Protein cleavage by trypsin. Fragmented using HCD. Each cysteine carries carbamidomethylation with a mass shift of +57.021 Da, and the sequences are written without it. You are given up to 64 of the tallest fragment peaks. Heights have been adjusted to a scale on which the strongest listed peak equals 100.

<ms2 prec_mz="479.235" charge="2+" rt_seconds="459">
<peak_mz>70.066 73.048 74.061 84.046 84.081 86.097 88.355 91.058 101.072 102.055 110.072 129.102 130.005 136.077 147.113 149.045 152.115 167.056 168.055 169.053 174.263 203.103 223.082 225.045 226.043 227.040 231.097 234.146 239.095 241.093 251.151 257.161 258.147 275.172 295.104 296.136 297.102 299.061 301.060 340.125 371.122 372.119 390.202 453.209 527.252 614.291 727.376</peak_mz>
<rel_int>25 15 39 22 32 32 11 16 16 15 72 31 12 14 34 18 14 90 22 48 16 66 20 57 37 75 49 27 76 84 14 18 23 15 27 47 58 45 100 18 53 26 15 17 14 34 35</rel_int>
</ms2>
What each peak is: 147.113 = y1 +K | 275.172 = y2 +Q | 390.202 = y3 +D | 614.291 = y5 +SH | 727.376 = y6 +L | 231.097 = b2 +TE | 129.102 = y1-18 | 257.161 = y2-18 | 258.147 = y2-17 | 74.061 = a1 | 203.103 = a2 | 340.125 = internal SHD | 453.209 = internal LSHD | 84.046 = E-18 immonium | 84.081 = K-17 immonium | 86.097 = L/I immonium | 101.072 = Q immonium | 102.055 = E immonium | 110.072 = H immonium
ID: TELSHDQK (very high, 99%)
Explained intensity: 35%
Bond coverage: 5 of 7
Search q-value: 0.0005
Measured neutral mass: 956.455 Da
Stretches of unproven order: T1-E2, S4-H5